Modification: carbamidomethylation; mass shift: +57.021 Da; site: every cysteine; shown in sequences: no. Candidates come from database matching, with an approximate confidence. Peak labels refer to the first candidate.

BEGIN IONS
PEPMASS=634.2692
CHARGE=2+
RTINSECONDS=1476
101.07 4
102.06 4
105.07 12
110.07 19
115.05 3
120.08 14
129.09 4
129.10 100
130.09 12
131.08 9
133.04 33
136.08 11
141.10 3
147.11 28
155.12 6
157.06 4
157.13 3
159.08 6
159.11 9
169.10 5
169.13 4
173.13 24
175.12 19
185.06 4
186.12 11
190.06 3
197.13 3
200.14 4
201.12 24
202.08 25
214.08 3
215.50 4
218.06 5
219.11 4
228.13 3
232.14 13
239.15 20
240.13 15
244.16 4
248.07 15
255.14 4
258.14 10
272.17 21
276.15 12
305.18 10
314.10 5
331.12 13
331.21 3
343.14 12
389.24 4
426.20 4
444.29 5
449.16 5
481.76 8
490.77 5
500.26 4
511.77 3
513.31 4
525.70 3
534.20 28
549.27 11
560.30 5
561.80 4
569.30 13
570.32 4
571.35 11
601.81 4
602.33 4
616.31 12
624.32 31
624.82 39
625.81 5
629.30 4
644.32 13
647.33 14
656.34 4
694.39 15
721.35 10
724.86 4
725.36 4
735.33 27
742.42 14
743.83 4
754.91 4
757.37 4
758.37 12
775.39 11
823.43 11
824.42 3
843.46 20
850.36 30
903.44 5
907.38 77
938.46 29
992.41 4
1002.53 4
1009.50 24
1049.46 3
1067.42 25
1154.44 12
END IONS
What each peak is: 147.11 is y1 +K, 276.15 is y2 +E, 389.24 is y3 +I, 549.27 is y4 +C, 735.33 is y6 +GE, 850.36 is y7 +N[Deamidated], 907.38 is y8 +G, 1067.42 is y9 +C, 534.20 is y9²⁺, 1154.44 is y10 +S, 201.12 is b2 +LS, 129.10 is y1-H2O, 130.09 is y1-NH3, 258.14 is y2-H2O, 525.70 is y9-NH3²⁺, 343.14 is b3-H2O, 173.13 is a2, 102.06 is Imm-E, 133.04 is Imm-C(cam)
Top candidate: LSCGN[Deamidated]GECIEK, confident, 99%
Modifications: deamidation on N5
Calculated monoisotopic mass: 1266.5220 Da
Precursor mass error: +1.4 ppm
Explained intensity: 40%
Cleavages seen: 9 of 10
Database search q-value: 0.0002
Source protein: Chitin-binding type-2 domain-containing protein (100122740, A0A7M7HDI1)
Protein positions: 125-135
Species: Nasonia vitripennis
Residues whose order the peaks leave open: G6-E7

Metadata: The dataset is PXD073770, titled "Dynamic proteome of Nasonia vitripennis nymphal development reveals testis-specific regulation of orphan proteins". Organism(s): Nasonia vitripennis. Digestion protease: trypsin. For these measurements the instrument was Q Exactive HF.